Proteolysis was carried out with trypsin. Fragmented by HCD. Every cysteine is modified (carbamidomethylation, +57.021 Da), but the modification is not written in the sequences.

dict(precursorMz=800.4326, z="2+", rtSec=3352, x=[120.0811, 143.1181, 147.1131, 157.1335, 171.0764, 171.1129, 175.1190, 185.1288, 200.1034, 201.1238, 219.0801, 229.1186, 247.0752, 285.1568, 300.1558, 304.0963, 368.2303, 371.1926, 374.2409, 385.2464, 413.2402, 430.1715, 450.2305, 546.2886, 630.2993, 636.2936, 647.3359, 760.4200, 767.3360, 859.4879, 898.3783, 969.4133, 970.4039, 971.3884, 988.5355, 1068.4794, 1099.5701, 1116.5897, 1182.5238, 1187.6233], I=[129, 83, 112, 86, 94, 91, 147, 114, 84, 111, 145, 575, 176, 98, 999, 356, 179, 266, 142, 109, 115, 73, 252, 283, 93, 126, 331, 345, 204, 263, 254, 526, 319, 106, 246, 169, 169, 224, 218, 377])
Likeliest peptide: IDALAQEVLTGDNLK - 0.99
Formula: C69H118N18O25
Calculated mass: 1598.8516 Da
Precursor mass error: -0.6 ppm
Bond coverage: 11 of 14
Measured neutral mass: 1598.851 Da
Marked peaks:
y_1 147.11
y_3 374.24
y_5 546.29
y_6 647.34
y_7 760.42
y_8 859.49
y_9 988.54
y_10 1116.59
y_11 1187.62
b_2 229.12
b_3 300.16
b_4 413.24
y_10-NH3 1099.57
a_2 201.12
a_4 385.25
internal AL-CO 157.13
internal AL 185.13
internal AQ 200.10
internal DALA 371.19
Probably co-isolated: DMGLNVAMMADSTSR [z=2] - y_1 175.12, b_2 247.08, b_3 304.10, y_4 450.23, y_6 636.29, y_7 767.34, y_8 898.38, y_9 969.41, y_10 1068.48, y_11 1182.52